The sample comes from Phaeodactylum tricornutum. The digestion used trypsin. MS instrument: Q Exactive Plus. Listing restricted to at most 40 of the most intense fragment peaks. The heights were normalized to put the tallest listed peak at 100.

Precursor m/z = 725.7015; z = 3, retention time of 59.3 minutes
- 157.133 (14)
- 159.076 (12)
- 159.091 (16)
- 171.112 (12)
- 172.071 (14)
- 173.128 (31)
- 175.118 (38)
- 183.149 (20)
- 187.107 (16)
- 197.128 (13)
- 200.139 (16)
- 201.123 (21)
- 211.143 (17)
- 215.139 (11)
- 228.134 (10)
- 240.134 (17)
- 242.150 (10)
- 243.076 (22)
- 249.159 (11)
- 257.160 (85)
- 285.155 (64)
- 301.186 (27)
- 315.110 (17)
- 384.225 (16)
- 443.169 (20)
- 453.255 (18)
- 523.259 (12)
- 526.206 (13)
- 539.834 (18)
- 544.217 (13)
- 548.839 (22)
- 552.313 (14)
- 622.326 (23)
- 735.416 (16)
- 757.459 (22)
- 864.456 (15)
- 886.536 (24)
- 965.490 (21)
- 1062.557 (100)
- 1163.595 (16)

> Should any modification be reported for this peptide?
Yes, it has carbamidomethylation on the N-terminus and carbamidomethylation on C8.

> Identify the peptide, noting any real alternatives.
* (cam)-NIVSVPGC(cam)QTPTELVNAYR (probable, 90%)

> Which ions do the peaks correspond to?
1062.557 [y(9)]; 257.160 [a(2)]; 285.155 [b(2)]; 175.118 [y(1)]; 622.326 [y(5)]; 965.490 [y(8)]; 443.169 [internal-PGC(cam)Q]; 315.110 [internal-PGC(cam)]; 384.225 [b(3)]; 735.416 [y(6)]; 1163.595 [y(10)]; 187.107 [internal-VS]; 864.456 [y(7)]; 172.071 [b(1)]; 552.313 [b(5)-H2O]; 544.217 [internal-PGC(cam)QT]; 197.128 [internal-VP]; 523.259 [y(4)]

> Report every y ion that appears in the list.
y1, y4, y5, y6, y7, y8, y9 and y10.

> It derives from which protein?
2-dehydro-3-deoxy-phosphogluconate aldolase (PTTT1_LOCUS46419, A0A8J9XBQ2), residues 142 to 160.

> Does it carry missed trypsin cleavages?
Zero missed sites.

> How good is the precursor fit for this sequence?
+1.7 ppm, based on a calculated m/z of 725.7003.